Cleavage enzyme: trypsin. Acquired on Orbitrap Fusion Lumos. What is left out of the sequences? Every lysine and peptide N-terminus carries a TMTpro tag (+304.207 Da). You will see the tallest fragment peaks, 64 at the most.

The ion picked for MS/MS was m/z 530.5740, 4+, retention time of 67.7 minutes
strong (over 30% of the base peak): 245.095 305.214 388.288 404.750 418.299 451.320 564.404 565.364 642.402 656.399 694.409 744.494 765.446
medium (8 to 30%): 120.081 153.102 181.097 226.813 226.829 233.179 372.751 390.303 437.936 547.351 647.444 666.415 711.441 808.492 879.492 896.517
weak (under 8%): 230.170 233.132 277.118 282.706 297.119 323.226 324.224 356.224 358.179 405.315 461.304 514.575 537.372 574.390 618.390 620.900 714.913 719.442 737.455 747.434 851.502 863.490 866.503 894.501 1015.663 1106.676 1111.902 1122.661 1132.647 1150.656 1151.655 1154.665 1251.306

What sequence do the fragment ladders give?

The precursor appears at m/z 530.5740 with charge 4+; its neutral mass is 2118.267 Da.

From the C-terminus, the y series, with water plus one proton (19.018) as its origin:
y1 451.320: +432.302 = K(+304.21)
y2 564.404: +113.084 = L/I
y3 711.441: +147.037 = M(+15.99)
y4 808.492: +97.051 = P
Beyond the last y ion, up to the whole peptide (MH+): 1310.78 = a gap, not read here

b series, read from the N-terminus, beginning at a proton (1.007):
b1 418.299: +417.292 = L/I with the terminal +304.21
b2 565.364: +147.065 = F
b3 694.409: +129.045 = E
b4 765.446: +71.037 = A
b5 879.492: +114.046 = N

Across the two ladders, b 879.492 to the complement of y 808.492: 432.30 = K(+304.21)

We match the spectrum to IFEANKPM[+15.9949]LK, calculated mass 2118.269 Da. The masses do not tell L from I, so that choice is not read from the ladders.

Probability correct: 0.99
Fragment ions:
* 120.08 = imm. F
* 245.10 = int(PM[+15.9949])
* 277.12 = int(FE)
* 282.71 = y2++
* 305.21 = whole tag
* 324.22 = y3-CH4SO++
* 356.22 = y3++
* 358.18 = int(PM[+15.9949]L)
* 372.75 = y4-CH4SO++
* 390.30 = a1
* 404.75 = y4++
* 418.30 = b1
* 451.32 = y1
* 514.58 = p-CH4SO++++
* 537.37 = a2
* 547.35 = b2-H2O
* 564.40 = y2
* 565.36 = b2
* 618.39 = int(ANK)
* 620.90 = y5++
* 647.44 = y3-CH4SO
* 656.40 = b6++
* 666.42 = a3
* 694.41 = b3
* 711.44 = y3
* 737.46 = a4
* 744.49 = y4-CH4SO
* 747.43 = b4-H2O
* 765.45 = b4
* 808.49 = y4
* 851.50 = y9++
* 879.49 = b5